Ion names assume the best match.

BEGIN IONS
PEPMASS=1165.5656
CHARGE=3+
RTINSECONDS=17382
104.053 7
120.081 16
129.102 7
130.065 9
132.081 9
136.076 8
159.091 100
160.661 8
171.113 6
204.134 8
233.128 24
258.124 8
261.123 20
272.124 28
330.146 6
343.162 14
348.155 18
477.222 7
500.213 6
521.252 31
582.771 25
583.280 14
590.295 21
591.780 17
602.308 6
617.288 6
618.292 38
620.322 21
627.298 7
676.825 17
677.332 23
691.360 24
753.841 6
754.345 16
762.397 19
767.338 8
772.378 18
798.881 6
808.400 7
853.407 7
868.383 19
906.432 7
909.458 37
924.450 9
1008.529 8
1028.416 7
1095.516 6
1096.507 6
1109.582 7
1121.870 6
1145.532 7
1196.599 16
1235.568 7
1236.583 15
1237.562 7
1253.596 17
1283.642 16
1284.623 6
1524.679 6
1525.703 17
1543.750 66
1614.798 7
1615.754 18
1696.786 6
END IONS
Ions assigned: y2+ +GK = 204.134, y5+ +TTD = 521.252, y6+ +V = 620.322, y7+ +A = 691.360, y8+ +A = 762.397, y9+ +F = 909.458, y10+ +V = 1008.529, y11+ +T = 1109.582, y12+ +S = 1196.599, y13+ +S = 1283.642, y15+ +PY = 1543.750, y15++ = 772.378, y16+ +A = 1614.798, b3+ +TPM = 330.146, b4+ +F = 477.222, b5+ +I = 590.295, b7+ +YD = 868.383, b9+ +LN = 1095.516, b11+ +SA = 1253.596, b14+ +VGD = 1524.679, y1-H2O+ = 129.102, y6-H2O+ = 602.308, y16-H2O++ = 798.881, b11-H2O+ = 1235.568, a2+ = 171.113, PY-CO internal = 233.128, AW internal = 258.124, PY internal = 261.123, VGD internal = 272.124, PYS internal = 348.155, PMFIYD internal = 767.338, immonium M = 104.053, immonium F = 120.081, immonium Y = 136.076, immonium W = 159.091
Best candidate: TPMFIYDLNSAVGDVAWAPYSSTVFAAVTTDGK
How sure: 99%
Lower-ranked matches: none in contention
Modifications: none
Chemical formula: C160H236N36O50S
Calculated monoisotopic mass: 3493.6752 Da
Precursor error: -0.1 ppm
Intensity explained: 65%
From protein: Dynein axonemal intermediate chain 1 (DNAI1, Q9UI46)
Protein positions: 574-606
Species: Homo sapiens
Neutral mass: 3493.675 Da
Stretches of unproven order: T1-M3, Y6-D7, L8-N9, S10-A11, V12-D14, V15-W17, P19-Y20, T29-D31, G32-K33

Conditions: Material from Homo sapiens was analysed. The protease used was trypsin. Spectra were acquired by HCD fragmentation.